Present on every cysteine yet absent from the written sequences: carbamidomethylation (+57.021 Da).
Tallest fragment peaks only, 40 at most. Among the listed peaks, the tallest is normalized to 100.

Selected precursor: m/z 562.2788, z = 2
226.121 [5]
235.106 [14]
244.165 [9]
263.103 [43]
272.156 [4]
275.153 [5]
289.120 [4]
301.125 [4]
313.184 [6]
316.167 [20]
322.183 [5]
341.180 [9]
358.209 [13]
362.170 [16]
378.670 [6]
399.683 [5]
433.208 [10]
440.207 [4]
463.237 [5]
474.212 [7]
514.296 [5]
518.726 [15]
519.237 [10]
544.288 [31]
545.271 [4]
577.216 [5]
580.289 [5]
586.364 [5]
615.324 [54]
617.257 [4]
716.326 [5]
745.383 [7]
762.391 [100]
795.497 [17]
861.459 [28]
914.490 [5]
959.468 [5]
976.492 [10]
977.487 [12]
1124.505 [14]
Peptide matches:
1) FDVFAWNPK [0.99]
PTMs: none; Molecular formula: C56H74N12O13; Calculated mass: 1122.5498 Da; Bond coverage: 7 of 8; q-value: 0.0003; Taxon: Caulobacter vibrioides; Cleavage: one end was not made by the enzyme; Residues the ladder does not order: P8-K9
Peak identities:
y2 +PK: 244.165
y3 +N: 358.209
y4 +W: 544.288
y5 +A: 615.324
y6 +F: 762.391
y7 +V: 861.459
y8 +D: 976.492
b2 +FD: 263.103
b3 +V: 362.170
y3-NH3: 341.180
y8-NH3: 959.468
a2: 235.106
int DVFA: 433.208
int FAWN: 519.237
y8 13C: 977.487

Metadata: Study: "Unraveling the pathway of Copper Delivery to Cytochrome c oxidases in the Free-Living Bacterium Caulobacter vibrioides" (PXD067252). The specimen is from Caulobacter vibrioides NA1000. Experimental condition: strain: NA1000; material: whole cells. Protein digestion was performed with trypsin. Measurements were performed with timsTOF Pro as the instrument.